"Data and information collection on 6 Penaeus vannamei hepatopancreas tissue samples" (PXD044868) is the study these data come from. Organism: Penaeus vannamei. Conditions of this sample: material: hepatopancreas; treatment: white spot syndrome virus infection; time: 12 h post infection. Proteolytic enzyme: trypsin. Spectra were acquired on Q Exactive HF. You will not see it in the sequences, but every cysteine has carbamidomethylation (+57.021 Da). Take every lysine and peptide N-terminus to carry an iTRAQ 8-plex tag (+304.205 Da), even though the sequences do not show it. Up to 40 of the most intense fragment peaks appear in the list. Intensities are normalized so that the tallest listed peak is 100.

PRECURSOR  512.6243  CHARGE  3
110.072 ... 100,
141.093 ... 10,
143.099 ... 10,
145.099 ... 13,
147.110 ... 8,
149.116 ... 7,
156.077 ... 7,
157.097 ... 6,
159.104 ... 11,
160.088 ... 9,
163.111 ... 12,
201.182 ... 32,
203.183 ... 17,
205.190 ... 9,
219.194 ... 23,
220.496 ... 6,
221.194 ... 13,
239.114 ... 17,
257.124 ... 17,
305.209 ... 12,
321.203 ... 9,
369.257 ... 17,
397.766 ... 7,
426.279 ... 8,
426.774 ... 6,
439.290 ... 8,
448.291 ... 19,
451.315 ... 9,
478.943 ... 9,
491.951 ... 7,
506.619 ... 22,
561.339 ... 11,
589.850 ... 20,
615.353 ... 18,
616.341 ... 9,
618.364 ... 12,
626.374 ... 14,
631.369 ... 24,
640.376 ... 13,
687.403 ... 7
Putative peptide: KGTPEGTHT [98%]
Molecular formula: C52[13C]14H110N18[15N]2O21 | Theoretical neutral mass: 1534.8565 Da | Error: -3.5 ppm | Protein: DE-cadherin (C7M84_013361, A0A423SWA2) | Species: Penaeus vannamei | Neutral mass: 1534.851 Da
Assignments:
  110.072 imm. H
  631.369 b7-H2O 2+
  506.619 precursor-H2O 3+
  589.850 b6 2+
  448.291 b3 2+
  239.114 y2-H2O
  369.257 b1 2+
  257.124 y2
  640.376 b7 2+
  305.209 whole tag
  561.339 b5 2+
  439.290 b3-H2O 2+
  397.766 b2 2+